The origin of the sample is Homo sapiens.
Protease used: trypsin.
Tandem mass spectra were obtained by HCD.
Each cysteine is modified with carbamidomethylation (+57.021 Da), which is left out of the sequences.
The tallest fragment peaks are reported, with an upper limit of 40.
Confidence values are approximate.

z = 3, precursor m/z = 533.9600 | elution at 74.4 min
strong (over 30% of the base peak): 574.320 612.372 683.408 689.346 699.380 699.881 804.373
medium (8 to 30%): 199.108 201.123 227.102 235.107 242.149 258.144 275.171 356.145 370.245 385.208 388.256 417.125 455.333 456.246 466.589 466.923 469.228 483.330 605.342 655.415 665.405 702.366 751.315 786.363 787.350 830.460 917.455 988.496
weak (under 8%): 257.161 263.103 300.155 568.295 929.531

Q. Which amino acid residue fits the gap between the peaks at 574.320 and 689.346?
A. gap=115.026; residue=aspartate (D); residue mass=115.027

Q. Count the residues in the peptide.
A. It contains 15 residues.

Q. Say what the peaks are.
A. 275.171 = y2 +QK, 388.256 = y3 +L, 574.320 = y5 +GE, 689.346 = y6 +D, 804.373 = y7 +N[Deamidated], 917.455 = y8 +L, 988.496 = y9 +A, 370.245 = b4, 483.330 = b5 +I, 612.372 = b6 +E, 683.408 = b7 +A, 257.161 = y2-H2O, 258.144 = y2-NH3, 786.363 = y7-H2O, 787.350 = y7-NH3, 455.333 = a5, 655.415 = a7, 242.149 = int. LQ, 300.155 = int. ALN[Deamidated], 385.208 = int. AAIE, 417.125 = int. N[Deamidated]DGE

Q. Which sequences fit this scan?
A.
#1 KVAAIEALN[Deamidated]DGELQK (near certain, 99%)